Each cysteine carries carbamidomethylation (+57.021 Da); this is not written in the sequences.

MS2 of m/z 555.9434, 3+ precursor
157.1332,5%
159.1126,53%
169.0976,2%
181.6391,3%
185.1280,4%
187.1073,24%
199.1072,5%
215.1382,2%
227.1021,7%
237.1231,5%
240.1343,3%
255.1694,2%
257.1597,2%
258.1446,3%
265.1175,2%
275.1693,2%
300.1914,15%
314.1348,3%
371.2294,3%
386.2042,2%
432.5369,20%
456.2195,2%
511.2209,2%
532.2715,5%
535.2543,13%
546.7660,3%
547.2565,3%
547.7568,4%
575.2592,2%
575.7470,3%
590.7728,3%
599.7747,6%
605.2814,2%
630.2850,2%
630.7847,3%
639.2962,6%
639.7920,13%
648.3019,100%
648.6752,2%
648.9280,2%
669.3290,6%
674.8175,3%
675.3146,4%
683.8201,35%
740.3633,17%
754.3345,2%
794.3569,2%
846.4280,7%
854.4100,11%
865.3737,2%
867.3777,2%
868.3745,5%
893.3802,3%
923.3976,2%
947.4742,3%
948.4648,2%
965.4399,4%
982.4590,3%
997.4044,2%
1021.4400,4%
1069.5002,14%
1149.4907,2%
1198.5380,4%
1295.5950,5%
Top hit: SVIAPESQGQHEQQK [almost certain]
Bonds covered: 10 of 14
Taxon: Saccharomyces cerevisiae
Neutral mass: 1664.808 Da
Order taken from the database: S1-V2, G9-Q10, E12-Q13, Q14-K15
Ions assigned:
m/z 275.1693: y2
m/z 532.2715: y4
m/z 669.3290: y5
m/z 854.4100: y7
m/z 982.4590: y8
m/z 1069.5002: y9
m/z 535.2543: y9^2+
m/z 1198.5380: y10
m/z 599.7747: y10^2+
m/z 1295.5950: y11
m/z 648.3019: y11^2+
m/z 683.8201: y12^2+
m/z 740.3633: y13^2+
m/z 187.1073: b2
m/z 300.1914: b3
m/z 371.2294: b4
m/z 257.1597: y2-H2O
m/z 258.1446: y2-NH3
m/z 386.2042: y3-NH3
m/z 965.4399: y8-NH3
m/z 590.7728: y10-H2O^2+
m/z 639.2962: y11-H2O^2+
m/z 639.7920: y11-NH3^2+
m/z 674.8175: y12-H2O^2+
m/z 169.0976: b2-H2O
m/z 159.1126: a2
m/z 157.1332: internal IA-CO
m/z 185.1280: internal IA
m/z 199.1072: internal PE-CO
m/z 227.1021: internal PE
m/z 314.1348: internal PES
m/z 675.3146: y12-H2O^2+ iso1

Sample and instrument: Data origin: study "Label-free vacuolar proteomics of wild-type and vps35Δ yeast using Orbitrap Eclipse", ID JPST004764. The sample material stems from Saccharomyces cerevisiae. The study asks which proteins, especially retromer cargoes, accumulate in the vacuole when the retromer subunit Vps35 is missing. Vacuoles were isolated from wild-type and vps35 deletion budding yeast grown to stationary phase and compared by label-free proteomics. The sample: strain: BY4741; material: isolated vacuoles; genotype: vps35 deletion; time: stationary phase. Digestion: trypsin. The peptide ions were fragmented by HCD; the mass spectrometer was Orbitrap Eclipse.